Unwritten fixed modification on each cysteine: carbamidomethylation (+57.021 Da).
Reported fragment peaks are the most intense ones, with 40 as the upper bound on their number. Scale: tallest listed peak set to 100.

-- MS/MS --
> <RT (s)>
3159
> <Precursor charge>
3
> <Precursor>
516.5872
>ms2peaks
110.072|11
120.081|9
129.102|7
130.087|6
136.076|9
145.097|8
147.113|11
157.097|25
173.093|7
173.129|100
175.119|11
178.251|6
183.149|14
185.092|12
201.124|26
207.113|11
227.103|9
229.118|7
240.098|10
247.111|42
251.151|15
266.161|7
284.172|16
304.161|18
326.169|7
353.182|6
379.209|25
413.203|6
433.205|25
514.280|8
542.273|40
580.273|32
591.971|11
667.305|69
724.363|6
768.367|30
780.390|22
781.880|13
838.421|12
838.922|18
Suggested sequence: LHQYPELSFEER
Posterior probability: 99%
Elemental formula: C70H102N18O22 | Calculated monoisotopic mass: 1546.7416 Da | Share of listed intensity explained: 63% | Bond coverage: 9 of 11 | Measured neutral mass: 1546.740 Da
Assigned peaks:
m/z 110.07: H immonium
m/z 120.08: F immonium
m/z 136.08: Y immonium
m/z 173.13: internal LS-28
m/z 175.12: y1
m/z 201.12: internal LS
m/z 227.10: internal PE
m/z 251.15: b2
m/z 304.16: y2
m/z 379.21: b3
m/z 433.21: y3
m/z 514.28: a4
m/z 542.27: b4
m/z 580.27: y4
m/z 667.31: y5
m/z 768.37: b6
m/z 780.39: y6

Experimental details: Derived from Moorella thermoacetica ATCC 39073. Recorded for this sample: strain: ATCC 39073. Digested with trypsin. Acquired on Orbitrap Fusion Lumos with HCD.